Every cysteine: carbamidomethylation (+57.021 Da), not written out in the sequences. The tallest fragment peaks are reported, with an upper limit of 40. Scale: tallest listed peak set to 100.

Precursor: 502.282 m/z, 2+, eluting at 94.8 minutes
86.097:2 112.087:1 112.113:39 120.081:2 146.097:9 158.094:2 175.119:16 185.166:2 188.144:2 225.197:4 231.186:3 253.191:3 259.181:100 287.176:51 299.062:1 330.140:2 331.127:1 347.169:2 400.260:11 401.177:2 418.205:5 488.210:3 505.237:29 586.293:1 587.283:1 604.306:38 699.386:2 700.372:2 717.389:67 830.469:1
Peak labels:
175.119: y1 +R
347.169: y3 +GD
418.205: y4 +A
505.237: y5 +S
604.306: y6 +V
717.389: y7 +L
830.469: y8 +L
287.176: b2 +[Delta:H(2)C(2)]-FL
400.260: b3 +L
158.094: y1-NH3
330.140: y3-NH3
401.177: y4-NH3
488.210: y5-NH3
586.293: y6-H2O
587.283: y6-NH3
699.386: y7-H2O
146.097: a1
259.181: a2
331.127: int(SAGD)
86.097: L/I immonium
112.087: R-NH3 immonium
120.081: F immonium
Best match: [Delta:H(2)C(2)]-FLLVSAGDR
Conf.: 90%
Modifications: an acetaldehyde adduct on the N-terminus | Share of listed intensity explained: 86% | Bond coverage: 7 of 8 | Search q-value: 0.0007 | Precursor neutral mass: 1002.549 Da | Stretches of unproven order: G7-D8

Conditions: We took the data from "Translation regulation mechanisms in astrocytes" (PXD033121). This one is from Mus musculus. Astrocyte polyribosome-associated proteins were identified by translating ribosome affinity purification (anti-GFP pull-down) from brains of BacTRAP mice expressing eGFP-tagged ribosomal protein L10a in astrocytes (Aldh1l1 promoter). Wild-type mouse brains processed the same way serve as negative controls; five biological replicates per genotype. Cleaved with trypsin. MS instrument: Q Exactive HF | fragmentation: HCD.